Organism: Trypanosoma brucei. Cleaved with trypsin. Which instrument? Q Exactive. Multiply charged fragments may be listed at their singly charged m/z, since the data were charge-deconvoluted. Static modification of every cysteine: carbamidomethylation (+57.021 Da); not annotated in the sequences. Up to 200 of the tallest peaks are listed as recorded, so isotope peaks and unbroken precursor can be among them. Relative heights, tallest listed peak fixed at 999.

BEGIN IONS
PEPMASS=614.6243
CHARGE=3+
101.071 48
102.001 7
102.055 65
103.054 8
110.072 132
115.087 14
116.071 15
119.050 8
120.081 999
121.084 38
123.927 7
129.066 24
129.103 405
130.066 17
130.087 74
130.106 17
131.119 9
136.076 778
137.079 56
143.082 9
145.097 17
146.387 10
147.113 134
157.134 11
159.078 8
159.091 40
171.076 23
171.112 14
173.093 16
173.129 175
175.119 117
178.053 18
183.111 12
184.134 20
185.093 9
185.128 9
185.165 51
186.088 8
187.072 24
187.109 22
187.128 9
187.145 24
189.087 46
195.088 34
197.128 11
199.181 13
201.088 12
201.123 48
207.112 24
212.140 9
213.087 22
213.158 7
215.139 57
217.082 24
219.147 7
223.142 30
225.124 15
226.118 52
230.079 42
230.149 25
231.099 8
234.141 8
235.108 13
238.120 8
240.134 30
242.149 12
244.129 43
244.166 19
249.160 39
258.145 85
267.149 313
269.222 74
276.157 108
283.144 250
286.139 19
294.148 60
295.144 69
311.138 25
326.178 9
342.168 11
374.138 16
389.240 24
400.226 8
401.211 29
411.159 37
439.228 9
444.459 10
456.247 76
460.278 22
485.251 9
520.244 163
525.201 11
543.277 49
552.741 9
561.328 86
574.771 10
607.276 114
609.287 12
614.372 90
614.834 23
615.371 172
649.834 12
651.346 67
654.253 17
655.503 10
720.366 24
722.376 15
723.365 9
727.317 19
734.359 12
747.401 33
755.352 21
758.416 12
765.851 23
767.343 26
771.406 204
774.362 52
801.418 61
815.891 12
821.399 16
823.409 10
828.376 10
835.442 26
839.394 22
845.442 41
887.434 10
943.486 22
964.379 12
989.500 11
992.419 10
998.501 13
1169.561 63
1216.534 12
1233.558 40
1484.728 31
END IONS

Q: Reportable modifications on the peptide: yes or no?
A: Yes, it has oxidation on M15.

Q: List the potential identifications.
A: FFADKPDEATLSPEM(+15.99)K, probability 99%

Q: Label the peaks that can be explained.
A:
  102.055 E immonium
  120.081 F immonium
  121.084 F immonium isotope
  129.103 y1-H2O
  130.087 y1-NH3
  130.106 y1-H2O isotope
  147.113 y1
  230.149 y2-CH4SO
  267.149 a2
  294.148 y2
  295.144 b2
  374.138 internal-PEM(+15.99)
  456.247 y4-CH4SO
  520.244 y4
  543.277 y5-CH4SO
  607.276 y5
  720.366 y6
  765.851 b14-H2O++
  774.362 y14++
  839.394 y15-NH3++
  1169.561 y11-CH4SO
  1216.534 y11-NH3
  1233.558 y11

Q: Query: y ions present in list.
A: y1, y2, y4, y5, y6, y11 and y14.

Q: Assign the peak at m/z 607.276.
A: The ion observed at m/z 607.276 is y5. It represents the last 5 residues (SPEMK), charge 1+.

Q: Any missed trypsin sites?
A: Missed sites: 0.